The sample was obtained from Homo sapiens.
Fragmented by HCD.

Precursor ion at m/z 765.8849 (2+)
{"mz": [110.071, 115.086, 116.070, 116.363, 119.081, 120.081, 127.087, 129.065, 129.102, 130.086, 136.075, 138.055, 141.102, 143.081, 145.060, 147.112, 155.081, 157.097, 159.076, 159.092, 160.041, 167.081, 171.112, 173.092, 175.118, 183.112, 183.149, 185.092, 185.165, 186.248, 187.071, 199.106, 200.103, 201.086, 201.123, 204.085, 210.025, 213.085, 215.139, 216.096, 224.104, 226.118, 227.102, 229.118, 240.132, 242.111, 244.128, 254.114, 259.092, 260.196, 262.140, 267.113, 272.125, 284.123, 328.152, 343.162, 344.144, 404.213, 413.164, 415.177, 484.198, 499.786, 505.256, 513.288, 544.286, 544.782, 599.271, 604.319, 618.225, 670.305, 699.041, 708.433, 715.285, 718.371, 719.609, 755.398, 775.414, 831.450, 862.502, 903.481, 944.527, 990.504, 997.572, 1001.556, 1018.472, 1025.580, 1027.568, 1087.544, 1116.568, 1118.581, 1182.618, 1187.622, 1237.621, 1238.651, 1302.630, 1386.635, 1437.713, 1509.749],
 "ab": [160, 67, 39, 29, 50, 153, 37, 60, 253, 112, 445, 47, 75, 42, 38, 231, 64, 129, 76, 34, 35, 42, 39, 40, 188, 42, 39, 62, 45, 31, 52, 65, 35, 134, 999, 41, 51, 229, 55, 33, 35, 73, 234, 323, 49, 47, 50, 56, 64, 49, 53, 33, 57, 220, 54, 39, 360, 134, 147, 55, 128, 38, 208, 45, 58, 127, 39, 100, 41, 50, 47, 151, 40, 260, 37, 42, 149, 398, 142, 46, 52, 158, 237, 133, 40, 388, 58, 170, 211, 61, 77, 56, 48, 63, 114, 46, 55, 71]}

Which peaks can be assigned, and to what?
y1	147.112
y2	262.140
y4	404.213
y5	505.256
y6	604.319
y7	718.371
y8	831.450
y9	944.527
y10	1001.556
y11	1116.568
y12	1187.622
y13	1302.630
b2	229.118
b3	344.144
b4	415.177
y1-H2O	129.102
y1-NH3	130.086
y2-H2O	244.128
a2	201.123

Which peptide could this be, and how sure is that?
DIDAN[+0.9840]GILNVTAADK
Confidence: high

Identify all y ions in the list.
y1, y2, y4, y5, y6, y7, y8, y9, y10, y11, y12 and y13.